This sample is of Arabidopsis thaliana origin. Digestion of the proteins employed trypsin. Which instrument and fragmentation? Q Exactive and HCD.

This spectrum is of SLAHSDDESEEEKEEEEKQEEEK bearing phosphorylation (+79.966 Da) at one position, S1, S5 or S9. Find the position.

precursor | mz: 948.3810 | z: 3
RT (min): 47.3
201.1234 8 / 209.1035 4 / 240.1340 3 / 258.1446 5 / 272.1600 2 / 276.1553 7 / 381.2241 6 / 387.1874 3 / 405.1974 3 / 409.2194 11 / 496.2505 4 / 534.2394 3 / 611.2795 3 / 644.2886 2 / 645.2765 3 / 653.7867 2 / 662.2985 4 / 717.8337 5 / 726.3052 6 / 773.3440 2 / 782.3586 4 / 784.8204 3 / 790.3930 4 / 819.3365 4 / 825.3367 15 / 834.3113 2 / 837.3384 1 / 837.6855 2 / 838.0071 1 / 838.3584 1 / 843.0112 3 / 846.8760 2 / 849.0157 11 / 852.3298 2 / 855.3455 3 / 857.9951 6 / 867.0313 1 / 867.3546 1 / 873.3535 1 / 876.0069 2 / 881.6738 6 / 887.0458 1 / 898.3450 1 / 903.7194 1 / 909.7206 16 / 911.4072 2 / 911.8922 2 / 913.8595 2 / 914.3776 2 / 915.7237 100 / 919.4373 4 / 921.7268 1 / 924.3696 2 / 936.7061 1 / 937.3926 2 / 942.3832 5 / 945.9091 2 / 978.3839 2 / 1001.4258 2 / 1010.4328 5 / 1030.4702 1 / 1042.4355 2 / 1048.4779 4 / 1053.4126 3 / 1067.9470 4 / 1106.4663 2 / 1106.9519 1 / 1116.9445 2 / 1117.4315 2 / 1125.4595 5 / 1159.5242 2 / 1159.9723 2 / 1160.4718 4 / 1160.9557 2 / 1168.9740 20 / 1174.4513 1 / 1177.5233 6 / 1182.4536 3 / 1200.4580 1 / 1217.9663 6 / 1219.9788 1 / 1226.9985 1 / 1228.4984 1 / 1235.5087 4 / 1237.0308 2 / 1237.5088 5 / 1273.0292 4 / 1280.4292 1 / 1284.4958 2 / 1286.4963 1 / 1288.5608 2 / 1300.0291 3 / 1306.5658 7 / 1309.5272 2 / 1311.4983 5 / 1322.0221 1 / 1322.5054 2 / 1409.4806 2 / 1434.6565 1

The ion evidence from b5 at 496.2505, b6 at 611.2795 and b7 at 726.3052 matches a modified S9 and not a modification on S5. A fit to b2 at 201.1234, b4 at 409.2194 and b7 at 726.3052 is obtained with S9 and not with S1. Assigned site S9: SLAHSDDES(+79.97)EEEKEEEEKQEEEK.

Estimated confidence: 98%
Explained peaks: 201.1234 -> b2 | 209.1035 -> internal AH | 258.1446 -> y2-H2O | 272.1600 -> b3 | 276.1553 -> y2 | 381.2241 -> a4 | 387.1874 -> y3-H2O | 405.1974 -> y3 | 409.2194 -> b4 | 496.2505 -> b5 | 534.2394 -> y4 | 611.2795 -> b6 | 644.2886 -> y5-H2O | 645.2765 -> y5-NH3 | 653.7867 -> y10++ | 662.2985 -> y5 | 717.8337 -> y11++ | 726.3052 -> b7 | 773.3440 -> y12-H2O++ | 782.3586 -> y12++ | 784.8204 -> b14-H3PO4++ | 790.3930 -> y6 | 837.3384 -> b8-H2O | 838.3584 -> y13-NH3++ | 846.8760 -> y13++ | 855.3455 -> b8 | 857.9951 -> y20+++ | 881.6738 -> y21+++ | 911.4072 -> y14++ | 913.8595 -> b16-H3PO4++ | 915.7237 -> precursor-H3PO4+++ | 919.4373 -> y7 | 924.3696 -> b9-H3PO4 | 942.3832 -> precursor-H2O+++ | 945.9091 -> y15-H3PO4++ | 978.3839 -> b17-H3PO4++ | 1010.4328 -> y16-H3PO4++ | 1030.4702 -> y8-H2O | 1042.4355 -> b18-H3PO4++ | 1048.4779 -> y8 | 1053.4126 -> b10-H3PO4 | 1067.9470 -> y17-H3PO4++ | 1106.4663 -> b19-H3PO4++ | 1116.9445 -> y17++ | 1125.4595 -> y18-H3PO4++ | 1159.5242 -> y9-H2O | 1168.9740 -> y19-H3PO4++ | 1174.4513 -> y18++ | 1177.5233 -> y9 | 1182.4536 -> b11-H3PO4 | 1217.9663 -> y19++ | 1219.9788 -> b20++ | 1235.5087 -> b21-H3PO4++ | 1237.5088 -> y20-H3PO4++ | 1273.0292 -> y21-H3PO4++ | 1280.4292 -> b11 | 1284.4958 -> b21++ | 1286.4963 -> y20++ | 1288.5608 -> y10-H2O | 1300.0291 -> b22-H3PO4++ | 1306.5658 -> y10 | 1311.4983 -> b12-H3PO4 | 1322.0221 -> y21++ | 1409.4806 -> b12 | 1434.6565 -> y11